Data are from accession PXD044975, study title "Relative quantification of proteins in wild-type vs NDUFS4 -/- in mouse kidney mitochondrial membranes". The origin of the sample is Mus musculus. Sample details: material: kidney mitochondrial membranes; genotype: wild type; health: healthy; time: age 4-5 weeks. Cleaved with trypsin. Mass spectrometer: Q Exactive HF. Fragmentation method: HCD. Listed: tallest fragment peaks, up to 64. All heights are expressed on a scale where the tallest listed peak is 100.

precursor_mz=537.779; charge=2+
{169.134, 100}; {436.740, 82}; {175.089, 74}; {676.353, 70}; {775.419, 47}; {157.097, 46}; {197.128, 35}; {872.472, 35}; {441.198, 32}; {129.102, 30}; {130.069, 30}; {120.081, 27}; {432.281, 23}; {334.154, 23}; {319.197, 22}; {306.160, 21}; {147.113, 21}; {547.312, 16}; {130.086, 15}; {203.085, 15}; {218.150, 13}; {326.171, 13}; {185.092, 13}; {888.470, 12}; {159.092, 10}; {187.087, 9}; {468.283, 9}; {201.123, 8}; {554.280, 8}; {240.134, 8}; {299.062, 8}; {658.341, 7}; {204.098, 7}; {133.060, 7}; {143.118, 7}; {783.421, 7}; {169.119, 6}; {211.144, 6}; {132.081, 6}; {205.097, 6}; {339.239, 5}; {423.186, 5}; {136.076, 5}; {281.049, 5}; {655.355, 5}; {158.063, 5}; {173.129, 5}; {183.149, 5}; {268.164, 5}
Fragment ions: y1-H2O at 129.102 | y1-NH3 at 130.086 | y1 at 147.113 | internal-PV-CO at 169.134 | a2 at 175.089 | internal-PV at 197.128 | y2-NH3 at 201.123 | b2 at 203.085 | y2 at 218.150 | internal-APV at 268.164 | y3 at 319.197 | internal-PVE at 326.171 | y4 at 432.281 | y8^2+ at 436.740 | internal-PVED at 441.198 | y5 at 547.312 | internal-PVEDI at 554.280 | y6-H2O at 658.341 | y6 at 676.353 | y7 at 775.419 | y8 at 872.472
First choice: MAPVEDITAK
Confidence: almost certain, 99%
Other possibilities: -
Chemical formula: C46H79N11O16S
Matched intensity: 69%
Bonds covered: 8 of 9
Organism: Mus musculus
Observed mass: 1073.543 Da
Order not fixed by the main ion series: M1-A2